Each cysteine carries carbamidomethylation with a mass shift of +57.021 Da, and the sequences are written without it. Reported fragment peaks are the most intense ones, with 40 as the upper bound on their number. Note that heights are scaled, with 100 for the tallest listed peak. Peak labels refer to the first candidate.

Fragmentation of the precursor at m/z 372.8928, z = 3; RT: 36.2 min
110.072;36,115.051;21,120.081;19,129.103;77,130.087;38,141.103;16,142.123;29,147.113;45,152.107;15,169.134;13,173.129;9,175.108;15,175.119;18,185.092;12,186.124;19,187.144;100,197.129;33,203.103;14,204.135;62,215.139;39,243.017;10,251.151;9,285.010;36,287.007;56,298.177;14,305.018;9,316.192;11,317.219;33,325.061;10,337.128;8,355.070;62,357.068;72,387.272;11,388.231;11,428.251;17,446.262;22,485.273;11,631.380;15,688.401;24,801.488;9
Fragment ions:
- y1-H2O, 129.103
- y1-NH3, 130.087
- y1, 147.113
- int. TT-CO, 175.108
- int. TT-H2O, 185.092
- y2-H2O, 186.124
- a2, 187.144
- b2-H2O, 197.129
- int. TT, 203.103
- y2, 204.135
- b2, 215.139
- b3-H2O, 298.177
- y3, 317.219
- y4-H2O, 428.251
- y4, 446.262
- int. LK[+114.0429]E, 485.273
- y5, 688.401
- y6, 801.488
Top hit: LTTLK[+114.0429]EIGK (0.99)
Modified residues: a diglycine remnant of ubiquitin on K5
Chemical formula: C49H89N13O16
Calculated mass: 1115.6550 Da
Bond coverage: 7 of 8
Neutral mass: 1115.657 Da
Residues whose order the peaks leave open: L1-T2

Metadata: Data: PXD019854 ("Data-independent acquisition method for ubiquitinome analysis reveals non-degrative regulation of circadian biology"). The origin of the sample is Homo sapiens. Lysis in SDC buffer, reduction/alkylation, trypsin/LysC digestion; basic reversed-phase fractionation into 96 fractions concatenated into pools; K-ε-GG antibody diGly enrichment; nanoLC (50 cm C18) on Q Exactive HF-X, DDA Top12 HCD for library. The sample: strain: U2OS; material: cells; treatment: MG132 (proteasome inhibitor); dose: 10 µM; time: 4 h; medium: DMEM with 10% fetal bovine serum; extract: diGly (K-ε-GG) antibody enrichment; fraction: pool P2. The proteins had been digested by trypsin. The fragmentation method was HCD.